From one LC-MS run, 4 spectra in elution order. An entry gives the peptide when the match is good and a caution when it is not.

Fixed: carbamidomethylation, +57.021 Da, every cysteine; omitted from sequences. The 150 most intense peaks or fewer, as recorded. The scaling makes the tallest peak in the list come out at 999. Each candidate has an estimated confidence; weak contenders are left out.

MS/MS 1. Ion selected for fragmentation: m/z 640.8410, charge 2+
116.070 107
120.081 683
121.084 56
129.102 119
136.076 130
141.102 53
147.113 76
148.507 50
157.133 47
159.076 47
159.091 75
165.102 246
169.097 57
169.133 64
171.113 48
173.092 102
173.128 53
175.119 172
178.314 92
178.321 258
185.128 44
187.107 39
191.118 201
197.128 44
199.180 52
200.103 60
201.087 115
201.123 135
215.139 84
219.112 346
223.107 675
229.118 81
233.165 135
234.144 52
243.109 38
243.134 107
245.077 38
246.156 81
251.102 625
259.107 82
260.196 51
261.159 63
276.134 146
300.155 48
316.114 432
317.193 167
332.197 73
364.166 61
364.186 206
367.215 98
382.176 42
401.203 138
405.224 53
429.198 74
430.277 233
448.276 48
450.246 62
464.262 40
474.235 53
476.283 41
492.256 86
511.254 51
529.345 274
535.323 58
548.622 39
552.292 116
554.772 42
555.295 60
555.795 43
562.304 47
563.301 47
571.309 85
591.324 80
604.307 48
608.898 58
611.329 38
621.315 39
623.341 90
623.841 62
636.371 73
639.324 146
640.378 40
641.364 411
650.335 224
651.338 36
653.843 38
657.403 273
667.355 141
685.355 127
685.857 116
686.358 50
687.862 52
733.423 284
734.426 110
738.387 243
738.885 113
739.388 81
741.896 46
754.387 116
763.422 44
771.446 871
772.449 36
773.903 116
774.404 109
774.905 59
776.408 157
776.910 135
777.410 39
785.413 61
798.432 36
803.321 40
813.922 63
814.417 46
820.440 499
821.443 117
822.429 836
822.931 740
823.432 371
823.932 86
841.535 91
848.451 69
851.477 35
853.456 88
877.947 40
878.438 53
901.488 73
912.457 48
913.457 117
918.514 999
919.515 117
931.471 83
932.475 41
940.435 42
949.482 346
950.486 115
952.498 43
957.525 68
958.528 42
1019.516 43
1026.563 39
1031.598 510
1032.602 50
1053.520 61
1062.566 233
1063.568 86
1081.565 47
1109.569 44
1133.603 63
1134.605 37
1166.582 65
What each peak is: 147.11 -> y1, 234.14 -> y2, 448.28 -> y4, 650.34 -> y6, 763.42 -> y7, 820.44 -> y8, 949.48 -> y9, 1062.57 -> y10, 1133.60 -> y11, 219.11 -> b2, 332.20 -> b3, 129.10 -> y1-18, 931.47 -> y9-18, 191.12 -> a2, 120.08 -> F immonium, 121.08 -> F immonium isotope, 651.34 -> y6 isotope, 821.44 -> y8 isotope, 932.48 -> y9-18 isotope, 950.49 -> y9 isotope, 1063.57 -> y10 isotope, 1134.61 -> y11 isotope
Ranked matches: {"FALEGISDTLSK": "50%", "FALEGLSDTLSK": "50%"}
Further peaks fit a co-eluting peptide: SYLFNQVLAAR (2+, m/z 641.35): 175.12 -> y1, 246.16 -> y2, 251.10 -> b2, 317.19 -> y3, 364.19 -> b3, 430.28 -> y4, 511.25 -> b4, 529.35 -> y5, 657.40 -> y6, 771.45 -> y7, 918.51 -> y8, 1031.60 -> y9

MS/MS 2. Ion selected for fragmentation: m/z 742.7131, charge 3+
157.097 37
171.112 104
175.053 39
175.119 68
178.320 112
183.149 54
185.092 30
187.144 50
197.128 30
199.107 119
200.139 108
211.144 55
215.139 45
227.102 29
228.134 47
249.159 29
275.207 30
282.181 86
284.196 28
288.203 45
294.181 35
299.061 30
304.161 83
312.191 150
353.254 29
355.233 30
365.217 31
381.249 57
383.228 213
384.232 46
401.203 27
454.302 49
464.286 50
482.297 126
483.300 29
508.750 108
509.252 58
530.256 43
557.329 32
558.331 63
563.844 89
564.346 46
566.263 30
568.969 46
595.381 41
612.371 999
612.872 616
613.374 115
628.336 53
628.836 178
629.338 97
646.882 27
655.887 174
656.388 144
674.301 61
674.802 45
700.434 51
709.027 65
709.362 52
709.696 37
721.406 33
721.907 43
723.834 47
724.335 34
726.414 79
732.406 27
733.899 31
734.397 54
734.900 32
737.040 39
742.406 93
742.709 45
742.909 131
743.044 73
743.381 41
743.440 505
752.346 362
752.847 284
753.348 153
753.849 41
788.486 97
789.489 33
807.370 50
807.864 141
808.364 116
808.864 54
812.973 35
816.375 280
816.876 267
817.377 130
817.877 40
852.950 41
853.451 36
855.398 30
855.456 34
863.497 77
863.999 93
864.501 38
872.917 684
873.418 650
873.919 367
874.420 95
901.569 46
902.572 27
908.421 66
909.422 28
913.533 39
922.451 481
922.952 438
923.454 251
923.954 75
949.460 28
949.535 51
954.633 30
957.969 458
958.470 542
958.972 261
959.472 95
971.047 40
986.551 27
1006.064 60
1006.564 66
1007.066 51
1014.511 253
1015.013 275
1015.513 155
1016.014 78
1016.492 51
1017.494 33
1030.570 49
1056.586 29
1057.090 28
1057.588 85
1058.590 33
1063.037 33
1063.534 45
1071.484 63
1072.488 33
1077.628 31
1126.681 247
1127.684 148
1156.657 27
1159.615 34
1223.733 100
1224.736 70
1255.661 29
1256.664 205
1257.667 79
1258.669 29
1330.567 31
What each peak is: 175.12 -> y1, 304.16 -> y2, 530.26 -> y4, 1016.49 -> y8, 508.75 -> y8(2+), 566.26 -> y9(2+), 674.30 -> y11(2+), 723.83 -> y12(2+), 752.35 -> y13(2+), 816.38 -> y14(2+), 872.92 -> y15(2+), 922.45 -> y16(2+), 957.97 -> y17(2+), 1014.51 -> y18(2+), 1063.04 -> y19(2+), 709.03 -> y19(3+), 199.11 -> b2, 312.19 -> b3, 383.23 -> b4, 482.30 -> b5, 595.38 -> b6, 1330.57 -> y11-17, 807.37 -> y14-18(2+), 807.86 -> y14-17(2+), 949.46 -> y17-17(2+), 294.18 -> b3-18, 365.22 -> b4-18, 464.29 -> b5-18, 949.54 -> b10-17, 171.11 -> a2, 284.20 -> a3, 355.23 -> a4, 454.30 -> a5, 737.04 -> p-17(3+), 742.71 -> p(3+), 157.10 -> internal-GV, 183.15 -> internal-PL-28, 211.14 -> internal-PL, 227.10 -> internal-PE, 282.18 -> internal-PLA, 381.25 -> internal-PLAV, 384.23 -> b4 isotope, 483.30 -> b5 isotope, 509.25 -> y8(2+) isotope, 674.80 -> y11(2+) isotope, 709.36 -> y19(3+) isotope, 709.70 -> y19(3+) 2nd isotope, 724.34 -> y12(2+) isotope, 743.04 -> p(3+) isotope, 743.38 -> p(3+) 2nd isotope, 752.85 -> y13(2+) isotope, 753.35 -> y13(2+) 2nd isotope, 753.85 -> y13(2+) 3rd isotope, 808.36 -> y14-17(2+) isotope, 808.86 -> y14-17(2+) 2nd isotope, 816.88 -> y14(2+) isotope, 817.38 -> y14(2+) 2nd isotope, 817.88 -> y14(2+) 3rd isotope, 873.42 -> y15(2+) isotope, 873.92 -> y15(2+) 2nd isotope, 874.42 -> y15(2+) 3rd isotope, 922.95 -> y16(2+) isotope, 923.45 -> y16(2+) 2nd isotope, 923.95 -> y16(2+) 3rd isotope, 958.47 -> y17(2+) isotope, 958.97 -> y17(2+) 2nd isotope, 959.47 -> y17(2+) 3rd isotope, 1015.01 -> y18(2+) isotope, 1015.51 -> y18(2+) 2nd isotope, 1016.01 -> y18(2+) 3rd isotope, 1017.49 -> y8 isotope, 1063.53 -> y19(2+) isotope
Ranked matches: {"TPLAVLQGVSEDMAQRPEER": "99%"}
Monoisotopic mass: 2225.1110 Da | Intensity explained: 59% | Backbone bonds with an ion: 14 of 19 | Residues whose order the peaks leave open: S10-E11, M13-R16, P17-E18

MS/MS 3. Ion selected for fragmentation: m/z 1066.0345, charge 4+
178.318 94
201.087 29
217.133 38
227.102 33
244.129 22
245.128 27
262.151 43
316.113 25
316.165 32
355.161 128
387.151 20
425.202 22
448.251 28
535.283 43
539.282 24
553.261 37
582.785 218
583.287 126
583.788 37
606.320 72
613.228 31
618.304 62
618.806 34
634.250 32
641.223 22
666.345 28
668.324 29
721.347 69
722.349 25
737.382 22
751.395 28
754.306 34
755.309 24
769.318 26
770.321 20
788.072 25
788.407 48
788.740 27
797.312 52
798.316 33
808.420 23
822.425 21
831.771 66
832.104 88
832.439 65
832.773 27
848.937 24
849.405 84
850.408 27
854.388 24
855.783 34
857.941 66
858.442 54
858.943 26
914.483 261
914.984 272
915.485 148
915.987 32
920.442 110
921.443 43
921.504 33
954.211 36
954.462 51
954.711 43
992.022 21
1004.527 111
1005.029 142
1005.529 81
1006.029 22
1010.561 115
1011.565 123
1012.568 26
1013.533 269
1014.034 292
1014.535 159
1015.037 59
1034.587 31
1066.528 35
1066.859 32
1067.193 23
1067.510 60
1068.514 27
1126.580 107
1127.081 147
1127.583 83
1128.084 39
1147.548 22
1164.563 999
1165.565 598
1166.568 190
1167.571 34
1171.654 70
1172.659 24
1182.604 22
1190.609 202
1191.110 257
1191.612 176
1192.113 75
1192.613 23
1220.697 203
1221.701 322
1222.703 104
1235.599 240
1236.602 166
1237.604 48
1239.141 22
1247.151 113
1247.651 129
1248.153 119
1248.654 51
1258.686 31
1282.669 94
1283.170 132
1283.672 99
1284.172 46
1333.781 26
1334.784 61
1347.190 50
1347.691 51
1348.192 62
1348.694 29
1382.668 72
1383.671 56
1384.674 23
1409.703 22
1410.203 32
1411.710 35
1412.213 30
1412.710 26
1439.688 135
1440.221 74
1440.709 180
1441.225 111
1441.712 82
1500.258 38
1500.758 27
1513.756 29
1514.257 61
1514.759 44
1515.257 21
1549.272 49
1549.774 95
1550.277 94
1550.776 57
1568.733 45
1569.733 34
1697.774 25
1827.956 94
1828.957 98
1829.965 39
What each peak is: 262.15 -> y2, 448.25 -> y4, 535.28 -> y5, 606.32 -> y6, 721.35 -> y7, 849.41 -> y8, 425.20 -> y8(2+), 920.44 -> y9, 1164.56 -> y11, 582.79 -> y11(2+), 1235.60 -> y12, 618.30 -> y12(2+), 1382.67 -> y13, 1439.69 -> y14, 1568.73 -> y15, 1697.77 -> y16, 808.42 -> b7, 921.50 -> b8, 1034.59 -> b9, 822.43 -> b14(2+), 857.94 -> b15(2+), 1827.96 -> b16, 914.48 -> b16(2+), 1013.53 -> b18(2+), 1126.58 -> b20(2+), 751.40 -> b20(3+), 1190.61 -> b21(2+), 1247.15 -> b22(2+), 831.77 -> b22(3+), 1282.67 -> b23(2+), 1347.19 -> b24(2+), 1411.71 -> b25(2+), 1440.22 -> b26(2+), 1513.76 -> b27(2+), 1549.27 -> b28(2+), 848.94 -> b15-18(2+), 1004.53 -> b18-18(2+), 201.09 -> internal-AE, 217.13 -> internal-PF-28, 227.10 -> internal-PE, 245.13 -> internal-PF, 316.11 -> internal-EEG, 316.17 -> internal-FAP, 355.16 -> internal-PEQ, 387.15 -> internal-AEEG, 539.28 -> internal-PEQLA, 553.26 -> internal-PTPEQ, 666.35 -> internal-PTPEQL, 668.32 -> internal-PEQLAE, 583.29 -> y11(2+) isotope, 583.79 -> y11(2+) 2nd isotope, 618.81 -> y12(2+) isotope, 722.35 -> y7 isotope, 832.10 -> b22(3+) isotope, 832.44 -> b22(3+) 2nd isotope, 832.77 -> b22(3+) 3rd isotope, 850.41 -> y8 isotope, 858.44 -> b15(2+) isotope, 858.94 -> b15(2+) 2nd isotope, 914.98 -> b16(2+) isotope, 915.49 -> b16(2+) 2nd isotope, 915.99 -> b16(2+) 3rd isotope, 921.44 -> y9 isotope, 1005.03 -> b18-18(2+) isotope, 1005.53 -> b18-18(2+) 2nd isotope, 1006.03 -> b18-18(2+) 3rd isotope, 1014.03 -> b18(2+) isotope, 1014.54 -> b18(2+) 2nd isotope, 1015.04 -> b18(2+) 3rd isotope, 1127.08 -> b20(2+) isotope, 1127.58 -> b20(2+) 2nd isotope, 1128.08 -> b20(2+) 3rd isotope, 1165.57 -> y11 isotope, 1166.57 -> y11 2nd isotope, 1167.57 -> y11 3rd isotope, 1191.11 -> b21(2+) isotope, 1191.61 -> b21(2+) 2nd isotope, 1192.11 -> b21(2+) 3rd isotope, 1236.60 -> y12 isotope, 1237.60 -> y12 2nd isotope, 1247.65 -> b22(2+) isotope, 1248.15 -> b22(2+) 2nd isotope, 1248.65 -> b22(2+) 3rd isotope, 1283.17 -> b23(2+) isotope, 1283.67 -> b23(2+) 2nd isotope, 1284.17 -> b23(2+) 3rd isotope, 1347.69 -> b24(2+) isotope, 1348.19 -> b24(2+) 2nd isotope, 1348.69 -> b24(2+) 3rd isotope, 1383.67 -> y13 isotope, 1384.67 -> y13 2nd isotope, 1412.21 -> b25(2+) isotope, 1412.71 -> b25(2+) 2nd isotope, 1514.26 -> b27(2+) isotope, 1514.76 -> b27(2+) 2nd isotope, 1515.26 -> b27(2+) 3rd isotope, 1549.77 -> b28(2+) isotope, 1550.28 -> b28(2+) 2nd isotope, 1550.78 -> b28(2+) 3rd isotope, 1569.73 -> y15 isotope, 1828.96 -> b16 isotope, 1829.97 -> b16 2nd isotope
Ranked matches: {"VTLDEIHLLQQEHSALPTPEQLAEEGFAPFAQDASSVSR": "99%"}
Monoisotopic mass: 4260.0975 Da | Intensity explained: 79% | Backbone bonds with an ion: 23 of 38 | Residues whose order the peaks leave open: V1-H7, Q10-S14, P17-T18, P19-E20, P29-F30, S36-V37, S38-R39

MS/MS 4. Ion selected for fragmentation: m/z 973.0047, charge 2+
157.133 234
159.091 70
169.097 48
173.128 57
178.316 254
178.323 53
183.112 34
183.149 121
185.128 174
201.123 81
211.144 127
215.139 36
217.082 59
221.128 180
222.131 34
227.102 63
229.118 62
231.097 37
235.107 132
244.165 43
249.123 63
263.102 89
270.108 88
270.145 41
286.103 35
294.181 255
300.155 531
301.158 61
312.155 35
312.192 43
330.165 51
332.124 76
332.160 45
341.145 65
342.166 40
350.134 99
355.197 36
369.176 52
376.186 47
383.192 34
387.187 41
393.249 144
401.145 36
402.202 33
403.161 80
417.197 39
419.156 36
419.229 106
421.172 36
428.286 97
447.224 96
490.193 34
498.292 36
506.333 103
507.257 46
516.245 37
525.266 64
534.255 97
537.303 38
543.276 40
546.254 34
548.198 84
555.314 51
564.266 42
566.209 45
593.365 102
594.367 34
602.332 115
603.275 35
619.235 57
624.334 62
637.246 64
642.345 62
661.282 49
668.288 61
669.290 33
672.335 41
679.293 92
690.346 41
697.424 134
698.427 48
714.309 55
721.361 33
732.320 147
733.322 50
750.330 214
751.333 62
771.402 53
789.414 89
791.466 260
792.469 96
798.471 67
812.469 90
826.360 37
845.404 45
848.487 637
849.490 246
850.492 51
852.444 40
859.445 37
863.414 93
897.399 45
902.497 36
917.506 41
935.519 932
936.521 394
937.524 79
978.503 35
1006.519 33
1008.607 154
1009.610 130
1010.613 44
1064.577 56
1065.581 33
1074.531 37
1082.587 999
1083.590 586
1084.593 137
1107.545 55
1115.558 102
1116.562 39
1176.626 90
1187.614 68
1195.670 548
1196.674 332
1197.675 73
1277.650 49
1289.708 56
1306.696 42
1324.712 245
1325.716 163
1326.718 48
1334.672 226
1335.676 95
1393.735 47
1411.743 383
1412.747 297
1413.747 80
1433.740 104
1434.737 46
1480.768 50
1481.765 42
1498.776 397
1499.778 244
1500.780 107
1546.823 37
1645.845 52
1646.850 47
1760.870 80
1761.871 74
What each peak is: 294.18 -> y2, 393.25 -> y3, 506.33 -> y4, 593.37 -> y5, 791.47 -> y7, 848.49 -> y8, 935.52 -> y9, 1082.59 -> y10, 1195.67 -> y11, 1324.71 -> y12, 1411.74 -> y13, 1498.78 -> y14, 1645.85 -> y15, 1760.87 -> y16, 185.13 -> b2, 300.16 -> b3, 447.22 -> b4, 534.26 -> b5, 750.33 -> b7, 863.41 -> b8, 917.51 -> y9-18, 1064.58 -> y10-18, 1306.70 -> y12-18, 1393.74 -> y13-18, 1480.77 -> y14-18, 516.25 -> b5-18, 603.28 -> b6-18, 732.32 -> b7-18, 845.40 -> b8-18, 157.13 -> a2, 419.23 -> a4, 217.08 -> internal-SE, 229.12 -> internal-ID, 235.11 -> internal-FS, 263.10 -> internal-DF, 312.16 -> internal-SEL-18, 330.17 -> internal-SEL, 332.12 -> internal-DFS-18, 350.13 -> internal-DFS, 376.19 -> internal-IDF, 417.20 -> internal-SSEL, 498.29 -> internal-PTSLV, 301.16 -> b3 isotope, 594.37 -> y5 isotope, 733.32 -> b7-18 isotope, 751.33 -> b7 isotope, 792.47 -> y7 isotope, 849.49 -> y8 isotope, 850.49 -> y8 2nd isotope, 936.52 -> y9 isotope, 937.52 -> y9 2nd isotope, 1065.58 -> y10-18 isotope, 1083.59 -> y10 isotope, 1084.59 -> y10 2nd isotope, 1196.67 -> y11 isotope, 1197.68 -> y11 2nd isotope, 1325.72 -> y12 isotope, 1326.72 -> y12 2nd isotope, 1412.75 -> y13 isotope, 1413.75 -> y13 2nd isotope, 1481.77 -> y14-18 isotope, 1499.78 -> y14 isotope, 1500.78 -> y14 2nd isotope, 1646.85 -> y15 isotope, 1761.87 -> y16 isotope
Ranked matches: {"AIDFSSELFSGPTSLVFK": "99%"}
Monoisotopic mass: 1943.9880 Da | Intensity explained: 67% | Backbone bonds with an ion: 14 of 17 | Residues whose order the peaks leave open: A1-I2, P12-T13, F17-K18
Further peaks fit a co-eluting peptide: SLAQLVGGIESGILMSTNR (2+, m/z 973.52): 201.12 -> b2, 721.36 -> y6, 978.50 -> y9, 1107.55 -> y10, 1277.65 -> y12, 1334.67 -> y13, 1433.74 -> y14, 1546.82 -> y15

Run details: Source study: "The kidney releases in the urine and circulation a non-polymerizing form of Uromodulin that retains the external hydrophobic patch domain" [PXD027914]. Sample conditions: organism: Homo sapiens; method: Orbitrap Fusion Lumos, trypsin digest, EThcD. For digestion, trypsin was used. Fragmentation method: HCD.